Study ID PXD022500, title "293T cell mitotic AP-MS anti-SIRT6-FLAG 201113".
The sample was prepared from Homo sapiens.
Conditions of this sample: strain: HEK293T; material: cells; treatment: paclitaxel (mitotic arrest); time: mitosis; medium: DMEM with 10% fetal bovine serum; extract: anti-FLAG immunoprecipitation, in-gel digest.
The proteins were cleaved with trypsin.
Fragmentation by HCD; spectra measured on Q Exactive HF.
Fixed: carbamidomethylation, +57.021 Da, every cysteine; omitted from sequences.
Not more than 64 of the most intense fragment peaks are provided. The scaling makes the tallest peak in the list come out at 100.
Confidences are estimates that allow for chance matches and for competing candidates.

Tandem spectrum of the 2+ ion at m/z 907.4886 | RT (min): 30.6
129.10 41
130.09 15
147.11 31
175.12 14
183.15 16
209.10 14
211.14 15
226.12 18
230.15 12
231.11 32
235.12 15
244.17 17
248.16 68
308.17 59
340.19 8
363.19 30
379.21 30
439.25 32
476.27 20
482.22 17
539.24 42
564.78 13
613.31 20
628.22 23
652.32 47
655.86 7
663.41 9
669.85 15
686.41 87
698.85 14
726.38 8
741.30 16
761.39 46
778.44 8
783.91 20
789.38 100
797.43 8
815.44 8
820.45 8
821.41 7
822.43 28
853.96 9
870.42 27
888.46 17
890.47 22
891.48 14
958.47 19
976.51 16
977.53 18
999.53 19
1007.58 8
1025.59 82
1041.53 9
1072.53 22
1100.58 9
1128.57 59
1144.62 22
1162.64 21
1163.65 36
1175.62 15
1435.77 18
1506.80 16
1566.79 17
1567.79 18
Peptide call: VAHACLHPLEPLLDTK
Probability: 99%
Next best: none
Mods: only the fixed ones; Molecular formula: C81H132N22O23S; Mass error: +3.9 ppm; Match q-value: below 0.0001; Organism: Homo sapiens; Observed mass: 1812.963 Da
Assignments:
129.10  y1-H2O
130.09  y1-NH3
147.11  y1
183.15  PL-CO internal
209.10  AH internal
211.14  PL internal
230.15  y2-H2O
235.12  HP internal
248.16  y2
308.17  b3
340.19  PLE internal
363.19  y3
379.21  b4
439.25  PLLD internal
476.27  y4
482.22  HACL internal
539.24  b5
564.78  b10(2+)
613.31  b11(2+)
652.32  b6
663.41  PLEPLL internal
669.85  b12(2+)
686.41  y6
761.39  a7
783.91  b14(2+)
789.38  b7
815.44  y7
822.43  y14(2+)
999.53  b9
1007.58  y9-H2O
1025.59  y9
1128.57  b10
1144.62  y10-H2O
1162.64  y10
1435.77  y12
1506.80  y13
1566.79  b14
1567.79  b14 iso1